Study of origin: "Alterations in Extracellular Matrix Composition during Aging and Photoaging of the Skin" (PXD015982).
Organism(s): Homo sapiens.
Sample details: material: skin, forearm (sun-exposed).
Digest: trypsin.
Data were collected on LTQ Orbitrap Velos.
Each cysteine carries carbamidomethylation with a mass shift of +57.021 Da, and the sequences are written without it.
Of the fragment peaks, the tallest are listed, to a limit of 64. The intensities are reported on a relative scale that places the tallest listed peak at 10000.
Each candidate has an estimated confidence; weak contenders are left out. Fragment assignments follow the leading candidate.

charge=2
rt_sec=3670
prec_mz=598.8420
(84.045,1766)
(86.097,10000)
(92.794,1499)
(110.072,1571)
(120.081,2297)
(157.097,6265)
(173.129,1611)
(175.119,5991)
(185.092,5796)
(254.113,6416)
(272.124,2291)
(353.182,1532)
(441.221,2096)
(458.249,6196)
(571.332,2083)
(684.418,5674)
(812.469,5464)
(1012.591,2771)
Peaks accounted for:
175.119	y1 +R
458.249	y3 +PW
571.332	y4 +L
684.418	y5 +L
812.469	y6 +Q
1012.591	y8 +SL
185.092	b2 +SP
272.124	b3 +S
441.221	y3-NH3
254.113	b3-H2O
157.097	a2
84.045	immonium Q-NH3
86.097	immonium L/I
Suggested sequence: SPSLQLLPWR 0.99
PTMs: none
Formula: C56H89N15O14
Calculated monoisotopic mass: 1195.6713 Da
Mass error: -1.6 ppm
Cleavages seen: 7 of 9
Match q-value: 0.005
Protein match: RelA-associated inhibitor (PPP1R13L, Q8WUF5)
Location: 280-289
Taxon: Homo sapiens
Neutral mass: 1195.669 Da
Specificity: one end was not made by the enzyme